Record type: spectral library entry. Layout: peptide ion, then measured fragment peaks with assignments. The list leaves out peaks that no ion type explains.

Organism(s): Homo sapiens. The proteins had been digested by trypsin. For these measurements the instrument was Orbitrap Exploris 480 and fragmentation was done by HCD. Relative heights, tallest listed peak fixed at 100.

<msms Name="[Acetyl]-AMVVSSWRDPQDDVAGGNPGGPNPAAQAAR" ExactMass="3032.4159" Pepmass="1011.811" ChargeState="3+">
<moz>1106.569 553.788 344.164 684.379 245.095 952.496 895.473 443.232 1009.518 1529.670 1074.501 1334.655 1032.960 1927.857 1405.688 959.477 212.103 175.119 1699.780 445.251 1414.638 516.288 1628.730 316.170 317.195 1220.603 246.156 1277.637 1813.823 1299.609 456.171 1006.146 448.241 1252.584 1089.547 530.264 610.808 300.131 155.082 1116.037 342.693 798.426 476.752</moz>
<i>100 93 58 48 36 35 32 24 23 23 22 21 19 19 17 14 13 11 11 10 10 9 9 8 8 7 7 7 6 6 6 6 5 5 5 5 5 5 5 5 5 5 4</i>
<assignment>"y12" "y12++" "b3" "y7" "b2" "y10" "y9" "b4" "y11" "b13" "b9" "y15" "b20-NH3++" "b18" "y16" "b8" "int(NP)" "y1" "b15" "y4" "b12" "y5" "b14" "a3" "y3" "y13" "y2" "y14" "b17" "b11" "int(DPQD)" "prec-NH3+++" "y9++" "y25++" "y12-NH3" "b5" "y13++" "int(AGGN)" "int(PG)" "y23++" "y7++" "y8" "y10++"</assignment>
</msms>
ID confidence: 99%

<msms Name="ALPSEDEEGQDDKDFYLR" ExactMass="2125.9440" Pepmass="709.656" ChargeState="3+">
<moz>923.394 157.134 175.119 648.281 879.879 971.921 598.333 713.365 1256.593 815.362 1071.512 185.129 136.076 628.794 956.488 120.081 757.840 1385.639 429.161 841.452</moz>
<i>100 94 48 47 42 42 37 35 32 27 25 25 24 21 21 21 19 17 15 15</i>
<assignment>"y15++" "a2" "y1" "y16+++" "y14++" "y16++" "y4" "y5" "y10" "y13++" "y8" "b2" "imm. Y" "y10++" "y7" "imm. F" "y12++" "y11" "int(PSED)" "y6"</assignment>
</msms>
ID confidence: 99%

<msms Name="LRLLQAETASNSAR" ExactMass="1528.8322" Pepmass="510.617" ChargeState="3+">
<moz>534.264 706.346 175.119 605.297 624.422 695.455 496.357 824.495 447.233 667.459 906.434 817.380 383.278 907.547</moz>
<i>100 100 99 68 62 49 42 37 36 30 22 21 19 19</i>
<assignment>"y5" "y7" "y1" "y6" "b5" "b6" "b4" "b7" "y4" "a6" "y9" "y8-H2O" "b3" "b8-H2O"</assignment>
</msms>
ID confidence: 99%